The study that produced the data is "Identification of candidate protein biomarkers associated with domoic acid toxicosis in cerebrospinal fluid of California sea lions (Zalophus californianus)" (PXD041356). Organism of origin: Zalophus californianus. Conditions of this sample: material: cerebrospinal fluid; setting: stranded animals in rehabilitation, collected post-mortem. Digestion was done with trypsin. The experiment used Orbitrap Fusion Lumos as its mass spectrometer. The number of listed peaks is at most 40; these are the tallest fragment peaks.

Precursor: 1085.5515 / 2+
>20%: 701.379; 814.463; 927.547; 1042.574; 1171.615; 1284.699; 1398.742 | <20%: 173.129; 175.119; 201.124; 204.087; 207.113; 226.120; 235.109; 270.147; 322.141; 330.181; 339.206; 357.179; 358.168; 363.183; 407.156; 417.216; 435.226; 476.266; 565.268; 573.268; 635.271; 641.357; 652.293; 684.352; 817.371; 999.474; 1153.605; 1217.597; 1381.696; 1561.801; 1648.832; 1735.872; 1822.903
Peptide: FSISSSYNLEDILPQLGMR
Probability correct: 99%
Mods: none
Molecular formula: C96H152N24O31S
Explained intensity: 92%
Cleavages seen: 15 of 18
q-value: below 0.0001
Explained peaks: 173.129: int. SI-CO | 175.119: y(1) | 201.124: int. SI | 207.113: a(2) | 226.120: int. PQ | 235.109: b(2) | 330.181: b(3)-H2O | 339.206: int. LPQ | 357.179: int. NLE | 363.183: y(3) | 417.216: b(4)-H2O | 435.226: b(4) | 476.266: y(4) | 684.352: y(6)-NH3 | 701.379: y(6) | 814.463: y(7) | 927.547: y(8) | 999.474: b(9) | 1042.574: y(9) | 1153.605: y(10)-H2O | 1171.615: y(10) | 1284.699: y(11) | 1398.742: y(12) | 1561.801: y(13) | 1648.832: y(14) | 1735.872: y(15) | 1822.903: y(16)